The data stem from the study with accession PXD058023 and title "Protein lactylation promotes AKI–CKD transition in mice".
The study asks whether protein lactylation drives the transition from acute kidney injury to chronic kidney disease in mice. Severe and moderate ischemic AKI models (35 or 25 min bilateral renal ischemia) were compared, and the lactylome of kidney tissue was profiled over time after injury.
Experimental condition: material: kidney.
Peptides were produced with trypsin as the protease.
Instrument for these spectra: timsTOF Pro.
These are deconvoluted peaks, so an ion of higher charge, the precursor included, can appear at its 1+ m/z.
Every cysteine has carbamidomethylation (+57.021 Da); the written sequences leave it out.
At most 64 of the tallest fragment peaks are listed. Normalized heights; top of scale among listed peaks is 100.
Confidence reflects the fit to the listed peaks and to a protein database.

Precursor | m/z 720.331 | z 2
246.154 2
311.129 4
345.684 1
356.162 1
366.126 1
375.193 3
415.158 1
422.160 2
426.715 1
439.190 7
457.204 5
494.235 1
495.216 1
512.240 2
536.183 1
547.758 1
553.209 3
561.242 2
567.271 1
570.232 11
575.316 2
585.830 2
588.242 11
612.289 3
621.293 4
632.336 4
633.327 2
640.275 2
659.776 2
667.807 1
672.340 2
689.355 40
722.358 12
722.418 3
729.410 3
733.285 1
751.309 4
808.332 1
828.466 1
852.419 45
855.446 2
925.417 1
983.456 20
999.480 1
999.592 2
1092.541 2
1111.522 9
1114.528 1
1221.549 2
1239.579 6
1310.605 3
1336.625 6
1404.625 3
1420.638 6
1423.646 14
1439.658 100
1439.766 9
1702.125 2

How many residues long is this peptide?
Number of residues: 12.

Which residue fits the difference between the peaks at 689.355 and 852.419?
Subtraction gives 163.064, which matches the residue mass of tyrosine (Y) (163.063).

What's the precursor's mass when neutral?
The neutral mass is 1438.647 Da, from (m/z − 1.00728) × 2.

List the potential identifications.
EAQQMYGGK[+72.0211]EAR
Confidence: very likely

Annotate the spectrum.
{"y2": 246.15, "y3": 375.19, "y4": 575.32, "y5": 632.34, "y6": 689.36, "y7": 852.42, "y7^2+": 426.72, "y8": 983.46, "y9": 1111.52, "y10": 1239.58, "y11": 1310.61, "b4": 457.20, "b5": 588.24, "b6": 751.31, "b7": 808.33, "y6-17": 672.34, "y9-17^2+": 547.76, "y10-18": 1221.55, "b4-18": 439.19, "b5-18": 570.23, "b6-18": 733.29, "prec": 1439.66}